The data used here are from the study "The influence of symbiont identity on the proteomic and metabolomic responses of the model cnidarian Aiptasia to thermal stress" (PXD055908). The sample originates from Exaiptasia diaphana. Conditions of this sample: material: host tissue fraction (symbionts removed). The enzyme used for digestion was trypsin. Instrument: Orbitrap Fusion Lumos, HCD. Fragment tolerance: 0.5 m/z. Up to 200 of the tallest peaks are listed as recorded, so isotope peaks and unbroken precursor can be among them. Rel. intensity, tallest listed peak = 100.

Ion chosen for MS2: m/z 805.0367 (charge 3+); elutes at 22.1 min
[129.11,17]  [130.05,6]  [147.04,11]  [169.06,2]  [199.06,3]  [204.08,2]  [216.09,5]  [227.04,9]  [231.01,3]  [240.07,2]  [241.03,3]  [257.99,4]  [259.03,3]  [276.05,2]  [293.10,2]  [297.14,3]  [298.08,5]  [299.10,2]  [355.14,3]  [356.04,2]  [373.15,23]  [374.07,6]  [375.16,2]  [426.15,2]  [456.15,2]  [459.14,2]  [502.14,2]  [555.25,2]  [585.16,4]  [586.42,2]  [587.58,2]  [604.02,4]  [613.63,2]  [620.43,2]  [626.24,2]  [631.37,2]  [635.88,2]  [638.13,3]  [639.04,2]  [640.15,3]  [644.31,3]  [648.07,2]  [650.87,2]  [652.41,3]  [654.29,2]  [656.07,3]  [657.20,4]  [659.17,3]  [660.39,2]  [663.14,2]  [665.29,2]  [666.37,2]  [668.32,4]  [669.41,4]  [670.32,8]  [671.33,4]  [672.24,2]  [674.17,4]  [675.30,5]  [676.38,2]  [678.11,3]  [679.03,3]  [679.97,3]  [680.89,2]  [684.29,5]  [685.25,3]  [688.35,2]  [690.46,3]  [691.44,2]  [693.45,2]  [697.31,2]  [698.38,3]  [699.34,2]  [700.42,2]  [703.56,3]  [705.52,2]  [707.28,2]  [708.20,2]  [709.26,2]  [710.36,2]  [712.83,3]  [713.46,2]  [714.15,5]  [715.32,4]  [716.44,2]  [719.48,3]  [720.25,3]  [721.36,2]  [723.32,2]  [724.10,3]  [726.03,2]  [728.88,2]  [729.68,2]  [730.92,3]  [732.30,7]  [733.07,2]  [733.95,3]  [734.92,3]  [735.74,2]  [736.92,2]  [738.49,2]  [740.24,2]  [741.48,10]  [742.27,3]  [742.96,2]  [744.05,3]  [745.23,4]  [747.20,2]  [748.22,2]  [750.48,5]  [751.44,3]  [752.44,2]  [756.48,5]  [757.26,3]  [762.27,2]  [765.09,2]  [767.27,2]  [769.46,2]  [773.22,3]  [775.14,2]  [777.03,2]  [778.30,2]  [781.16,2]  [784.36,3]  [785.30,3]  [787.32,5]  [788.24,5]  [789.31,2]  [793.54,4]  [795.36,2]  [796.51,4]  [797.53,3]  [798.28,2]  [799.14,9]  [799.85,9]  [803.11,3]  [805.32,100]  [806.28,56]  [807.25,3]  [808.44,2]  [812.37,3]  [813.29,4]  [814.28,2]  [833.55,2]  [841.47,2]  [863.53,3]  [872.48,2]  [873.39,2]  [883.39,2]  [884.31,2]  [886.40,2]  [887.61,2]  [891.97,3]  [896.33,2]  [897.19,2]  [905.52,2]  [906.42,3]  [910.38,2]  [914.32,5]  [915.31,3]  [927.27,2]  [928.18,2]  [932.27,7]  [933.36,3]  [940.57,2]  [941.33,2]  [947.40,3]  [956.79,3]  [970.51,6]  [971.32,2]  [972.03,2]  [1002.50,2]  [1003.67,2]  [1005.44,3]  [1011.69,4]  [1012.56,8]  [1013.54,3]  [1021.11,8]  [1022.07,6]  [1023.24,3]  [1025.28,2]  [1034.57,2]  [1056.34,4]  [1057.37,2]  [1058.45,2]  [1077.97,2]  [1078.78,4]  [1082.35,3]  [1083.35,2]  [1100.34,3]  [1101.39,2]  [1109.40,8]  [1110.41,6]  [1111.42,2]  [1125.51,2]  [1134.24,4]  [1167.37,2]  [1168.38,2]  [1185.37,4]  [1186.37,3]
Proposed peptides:
  EESKEEAEPAKEEEKPAEPEQ (99%)
Elemental formula: C100H157N25O44
Monoisotopic mass: 2412.0816 Da
Error: +2.8 ppm
Intensity explained: 17%
Bond coverage: 11 of 20
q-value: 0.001
Measured neutral mass: 2412.088 Da
Fragment assignments:
* 373.15 = y3
* 129.11 = y1-H2O
* 147.04 = y1
* 741.48 = y13 2+
* 799.14 = prec-H2O 3+
* 670.32 = y6
* 1021.11 = b18 2+
* 732.30 = b6
* 970.51 = y17 2+
* 374.07 = y3 isotope
* 914.32 = b8-H2O
* 671.33 = y6 isotope
* 241.03 = b2-H2O
* 785.30 = b7-H2O
* 744.05 = b13 2+
* 1077.97 = y19 2+
* 502.14 = y4
* 276.05 = y2
* 872.48 = b15 2+
* 1034.57 = y18 2+
* 841.47 = y15 2+